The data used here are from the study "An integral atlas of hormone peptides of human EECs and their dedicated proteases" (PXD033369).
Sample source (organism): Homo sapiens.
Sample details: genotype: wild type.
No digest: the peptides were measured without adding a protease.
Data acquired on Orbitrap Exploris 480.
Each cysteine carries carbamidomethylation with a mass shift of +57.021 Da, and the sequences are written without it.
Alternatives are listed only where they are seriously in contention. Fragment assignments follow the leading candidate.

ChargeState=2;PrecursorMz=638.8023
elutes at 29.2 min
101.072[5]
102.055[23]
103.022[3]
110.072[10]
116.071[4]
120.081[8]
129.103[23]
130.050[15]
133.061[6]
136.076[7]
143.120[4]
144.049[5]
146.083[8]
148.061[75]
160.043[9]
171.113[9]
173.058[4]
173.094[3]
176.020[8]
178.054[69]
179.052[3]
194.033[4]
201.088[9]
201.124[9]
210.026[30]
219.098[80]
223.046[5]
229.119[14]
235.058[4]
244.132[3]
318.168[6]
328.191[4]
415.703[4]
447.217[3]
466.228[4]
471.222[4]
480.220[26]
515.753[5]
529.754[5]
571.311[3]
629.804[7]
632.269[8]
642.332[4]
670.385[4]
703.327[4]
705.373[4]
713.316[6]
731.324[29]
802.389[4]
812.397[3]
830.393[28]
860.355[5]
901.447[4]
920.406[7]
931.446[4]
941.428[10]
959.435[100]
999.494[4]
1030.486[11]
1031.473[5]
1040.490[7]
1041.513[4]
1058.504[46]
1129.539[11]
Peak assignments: 148.061 y1 +E | 219.098 y2 +A | 318.168 y3 +V | 173.058 b2 +DG | 731.324 b7 | 830.393 b8 +V | 415.703 b8++ | 959.435 b9 +E | 480.220 b9++ | 1058.504 b10 +V | 529.754 b10++ | 1129.539 b11 +A | 130.050 y1-H2O | 201.088 y2-H2O | 999.494 y9-H2O | 713.316 b7-H2O | 941.428 b9-H2O | 471.222 b9-H2O++ | 1040.490 b10-H2O | 703.327 a7 | 931.446 a9 | 629.804 precursor-H2O++ | 143.120 internal VA-CO | 171.113 internal VA | 201.124 internal VE-CO | 229.119 internal VE | 244.132 internal DK | 102.055 immonium E
Leading candidate: DGSEDKVVEVAE
Assignment confidence: 99%
PTMs: none
Calculated monoisotopic mass: 1275.5830 Da
Mass error: +5.5 ppm
Protein: Amyloid-beta precursor protein (APP, P05067)
Location: 219-230
Organism: Homo sapiens
Neutral mass: 1275.590 Da
Stretches of unproven order: D1-G2, S3-V7